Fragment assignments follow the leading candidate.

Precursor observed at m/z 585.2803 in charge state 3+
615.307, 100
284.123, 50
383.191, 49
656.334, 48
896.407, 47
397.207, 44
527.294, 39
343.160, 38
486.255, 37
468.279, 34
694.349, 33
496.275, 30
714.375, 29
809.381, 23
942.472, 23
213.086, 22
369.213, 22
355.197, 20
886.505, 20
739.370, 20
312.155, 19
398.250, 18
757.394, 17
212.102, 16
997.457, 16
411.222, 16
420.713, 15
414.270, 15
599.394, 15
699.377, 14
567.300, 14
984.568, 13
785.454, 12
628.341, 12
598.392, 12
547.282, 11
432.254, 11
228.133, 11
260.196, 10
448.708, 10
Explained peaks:
398.250,b3
420.713,b7-H2O^2+
432.254,y3
448.708,y7^2+
527.294,b4
547.282,y4
628.341,a5
656.334,b5
694.349,y5
739.370,b6-H2O
809.381,y6
896.407,y7
997.457,y8
Rank 1: RQIEETTSDFDREK
Confidence in the match: 0.99
Intensity explained: 30%; Measured neutral mass: 1752.819 Da; Order not shown by the fragments: R1-I3, R12-K14

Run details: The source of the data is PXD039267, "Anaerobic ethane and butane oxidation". Digestion: trypsin. Peptides were fragmented with HCD and the spectra were recorded on Q Exactive.